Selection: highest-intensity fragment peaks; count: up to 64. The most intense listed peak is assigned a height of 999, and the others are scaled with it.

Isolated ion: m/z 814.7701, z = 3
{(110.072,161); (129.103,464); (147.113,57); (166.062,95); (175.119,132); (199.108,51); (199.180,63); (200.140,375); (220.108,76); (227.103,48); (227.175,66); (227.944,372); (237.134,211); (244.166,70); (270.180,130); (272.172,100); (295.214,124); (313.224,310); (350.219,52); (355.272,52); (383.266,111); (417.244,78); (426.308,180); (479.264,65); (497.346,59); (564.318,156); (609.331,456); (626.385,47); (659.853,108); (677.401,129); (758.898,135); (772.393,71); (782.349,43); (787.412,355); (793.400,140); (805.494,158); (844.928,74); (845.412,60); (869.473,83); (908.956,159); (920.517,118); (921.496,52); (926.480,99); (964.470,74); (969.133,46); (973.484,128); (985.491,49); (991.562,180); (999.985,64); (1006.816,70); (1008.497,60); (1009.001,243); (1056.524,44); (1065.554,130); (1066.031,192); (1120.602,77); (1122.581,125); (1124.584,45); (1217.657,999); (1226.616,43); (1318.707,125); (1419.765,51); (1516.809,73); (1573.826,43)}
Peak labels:
175.119: y1
199.108: int(PT)
199.180: int(II-CO)
200.140: b2
227.103: int(PE)
227.175: int(II)
295.214: b3-H2O
313.224: b3
355.272: int(KII)
417.244: y3
426.308: b4
497.346: b5
564.318: y4
609.331: y10^2+
626.385: b6
659.853: y11^2+
677.401: y5
758.898: y13^2+
787.412: y14^2+
805.494: y6
844.928: y15^2+
869.473: b9
908.956: y17^2+
920.517: y7
926.480: b10
964.470: y18-H2O^2+
973.484: y18^2+
991.562: y8
999.985: y19-H2O^2+
1009.001: y19^2+
1056.524: y20-H2O^2+
1065.554: y20^2+
1120.602: y9
1124.584: b12
1217.657: y10
1318.707: y11
1419.765: y12
1516.809: y13
1573.826: y14
Candidate: AKIIAEGAN(+0.98)GPTTPEADKIFLER
How sure: 0.99
Other candidates: n/a
Modified residues: deamidation on N9 | Elemental formula: C108H176N28O36 | Mass error: +3.4 ppm | Matched intensity: 67% | Cleavages seen: 19 of 22 | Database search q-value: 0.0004 | Neutral mass: 2441.288 Da | Order not shown by the fragments: A1-K2, G7-A8, L21-E22

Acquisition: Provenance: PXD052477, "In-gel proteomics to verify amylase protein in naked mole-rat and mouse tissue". Species listed for the study: Mus musculus and Heterocephalus glaber. Recorded for this sample: extract: in-gel tryptic digest. Peptides were generated by digestion with trypsin. Measured on Orbitrap Exploris 480 (HCD).